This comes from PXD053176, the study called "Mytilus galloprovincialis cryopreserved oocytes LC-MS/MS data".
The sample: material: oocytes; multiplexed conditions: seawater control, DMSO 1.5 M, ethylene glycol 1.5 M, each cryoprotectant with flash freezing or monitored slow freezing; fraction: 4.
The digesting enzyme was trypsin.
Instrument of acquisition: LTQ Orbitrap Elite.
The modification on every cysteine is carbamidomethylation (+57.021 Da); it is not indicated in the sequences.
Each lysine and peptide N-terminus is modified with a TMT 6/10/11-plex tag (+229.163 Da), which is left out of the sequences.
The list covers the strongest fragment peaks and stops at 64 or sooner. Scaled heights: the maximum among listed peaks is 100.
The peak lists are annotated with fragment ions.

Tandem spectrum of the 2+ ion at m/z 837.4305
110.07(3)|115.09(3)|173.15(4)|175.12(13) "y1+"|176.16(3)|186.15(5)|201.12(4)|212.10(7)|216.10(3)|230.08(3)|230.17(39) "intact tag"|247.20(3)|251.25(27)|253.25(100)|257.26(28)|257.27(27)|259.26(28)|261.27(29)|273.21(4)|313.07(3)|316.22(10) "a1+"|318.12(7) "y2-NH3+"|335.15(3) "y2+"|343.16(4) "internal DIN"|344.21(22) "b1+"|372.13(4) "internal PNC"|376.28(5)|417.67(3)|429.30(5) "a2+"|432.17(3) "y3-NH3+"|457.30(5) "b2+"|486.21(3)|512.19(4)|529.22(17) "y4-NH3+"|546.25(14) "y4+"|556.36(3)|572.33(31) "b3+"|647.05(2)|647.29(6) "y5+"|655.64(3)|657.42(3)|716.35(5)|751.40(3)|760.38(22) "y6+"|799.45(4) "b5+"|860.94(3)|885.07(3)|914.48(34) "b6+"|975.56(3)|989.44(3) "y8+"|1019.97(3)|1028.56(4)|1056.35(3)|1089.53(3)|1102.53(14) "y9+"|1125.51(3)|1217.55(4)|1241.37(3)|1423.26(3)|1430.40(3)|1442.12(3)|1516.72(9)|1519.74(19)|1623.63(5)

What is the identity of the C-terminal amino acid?
R = arginine.

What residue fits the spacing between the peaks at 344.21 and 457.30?
Observed difference: 113.09. Matching residue: leucine or isoleucine (L/I). Residue mass: 113.08.

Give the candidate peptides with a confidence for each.
NIDINDITPNCR
Confidence: 99%